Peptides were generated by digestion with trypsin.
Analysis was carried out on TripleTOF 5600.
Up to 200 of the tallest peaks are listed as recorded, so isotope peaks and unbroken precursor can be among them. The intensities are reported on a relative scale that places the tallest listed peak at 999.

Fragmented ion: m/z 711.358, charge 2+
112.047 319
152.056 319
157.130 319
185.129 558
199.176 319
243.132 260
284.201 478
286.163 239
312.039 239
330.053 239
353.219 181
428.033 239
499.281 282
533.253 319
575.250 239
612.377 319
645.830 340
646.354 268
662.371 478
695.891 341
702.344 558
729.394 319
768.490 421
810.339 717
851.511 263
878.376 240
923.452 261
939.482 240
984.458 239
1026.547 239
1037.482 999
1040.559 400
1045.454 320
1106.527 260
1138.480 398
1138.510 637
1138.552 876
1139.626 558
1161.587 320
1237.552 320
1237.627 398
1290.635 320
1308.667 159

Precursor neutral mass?
Evaluating 2 × (m/z − 1.00728) gives 1420.701 Da.

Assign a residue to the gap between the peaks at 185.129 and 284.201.
The gap equals 99.072 and corresponds to valine (V), which has a residue mass of 99.068.

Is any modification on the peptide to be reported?
Yes. Present: phosphorylation on T8.

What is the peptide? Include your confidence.
IAVTNLRT[Phospho]PDEI
Estimated probability: 99%

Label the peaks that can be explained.
185.129 is b2, 243.132 is y2-H2O, 284.201 is b3, 499.281 is b5, 612.377 is b6, 662.371 is p-H3PO4 2+, 702.344 is p-H2O 2+, 768.490 is b7, 810.339 is y6, 851.511 is b8-H3PO4, 939.482 is y8-H3PO4, 1037.482 is y8, 1040.559 is y9-H3PO4, 1138.510 is y9, 1139.626 is y10-H3PO4, 1161.587 is b10, 1290.635 is b11

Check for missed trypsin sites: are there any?
Yes: after R7 (1 in all).

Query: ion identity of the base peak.
Peak m/z 1037.482 -> y8: the last 8 residues (NLRTPDEI), charge 1+.